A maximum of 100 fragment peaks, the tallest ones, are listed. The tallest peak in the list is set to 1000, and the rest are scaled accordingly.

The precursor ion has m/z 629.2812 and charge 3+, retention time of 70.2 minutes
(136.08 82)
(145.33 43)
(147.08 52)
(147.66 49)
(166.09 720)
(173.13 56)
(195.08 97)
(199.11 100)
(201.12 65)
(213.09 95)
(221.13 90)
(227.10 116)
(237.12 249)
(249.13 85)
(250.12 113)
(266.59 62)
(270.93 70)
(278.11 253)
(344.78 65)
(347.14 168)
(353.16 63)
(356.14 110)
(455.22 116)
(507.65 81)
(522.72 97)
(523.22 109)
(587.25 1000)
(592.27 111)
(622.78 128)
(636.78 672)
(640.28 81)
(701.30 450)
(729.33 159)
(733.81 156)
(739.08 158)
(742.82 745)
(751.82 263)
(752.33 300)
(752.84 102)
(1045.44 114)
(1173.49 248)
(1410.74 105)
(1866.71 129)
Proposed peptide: no reliable match
Neutral mass: 1884.822 Da

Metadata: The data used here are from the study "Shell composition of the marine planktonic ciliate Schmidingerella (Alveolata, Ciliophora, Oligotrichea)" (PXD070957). Sample conditions: organism: Schmidingerella; strain: SPMC 176; material: shells; medium: artificial seawater with f/2 medium, fed Heterocapsa triquetra and Isochrysis galbana; extract: proteinase K then trypsin digest. The proteins had been digested by trypsin. Instrument: Q Exactive, HCD.